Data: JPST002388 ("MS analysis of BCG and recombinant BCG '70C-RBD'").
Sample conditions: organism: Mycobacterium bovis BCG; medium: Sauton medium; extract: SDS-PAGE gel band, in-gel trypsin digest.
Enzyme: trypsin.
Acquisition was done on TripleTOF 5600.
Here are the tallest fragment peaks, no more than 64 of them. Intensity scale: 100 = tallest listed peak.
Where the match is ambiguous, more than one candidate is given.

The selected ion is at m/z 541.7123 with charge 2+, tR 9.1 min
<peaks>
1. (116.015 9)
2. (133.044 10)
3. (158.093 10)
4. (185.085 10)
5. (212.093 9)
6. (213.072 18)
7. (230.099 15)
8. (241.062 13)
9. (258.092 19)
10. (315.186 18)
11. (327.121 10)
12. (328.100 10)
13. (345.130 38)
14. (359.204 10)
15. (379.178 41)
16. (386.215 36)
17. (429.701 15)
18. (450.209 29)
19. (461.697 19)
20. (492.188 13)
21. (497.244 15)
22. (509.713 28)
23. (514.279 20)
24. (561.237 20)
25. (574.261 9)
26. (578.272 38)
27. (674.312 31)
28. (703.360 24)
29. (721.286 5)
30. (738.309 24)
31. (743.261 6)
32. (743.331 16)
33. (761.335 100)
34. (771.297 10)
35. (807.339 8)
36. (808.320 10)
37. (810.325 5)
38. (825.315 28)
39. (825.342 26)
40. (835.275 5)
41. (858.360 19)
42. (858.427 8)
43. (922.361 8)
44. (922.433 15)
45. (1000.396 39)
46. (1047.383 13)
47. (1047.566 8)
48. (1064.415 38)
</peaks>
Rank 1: C[Carbamidomethyl]PSC[Carbamidomethyl]QAGM[Oxidation]R, near certain
Calculated monoisotopic mass: 1081.4103 Da | Precursor mass error: -0.3 ppm | Explained intensity: 51% | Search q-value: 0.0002 | Measured neutral mass: 1081.410 Da
Peak assignments:
mz,ion
133.04,a1
158.09,y1-NH3
230.10,a2
258.09,b2
379.18,y3
386.22,y4-CH4SO
429.70,y8-CH4SO^2
450.21,y4
461.70,y8^2
509.71,p-CH4SO^2
514.28,y5-CH4SO
561.24,y5-NH3
578.27,y5
721.29,y6-NH3
738.31,y6
743.26,b7-H2O
761.34,y7-CH4SO
807.34,y7-H2O
808.32,y7-NH3
825.34,y7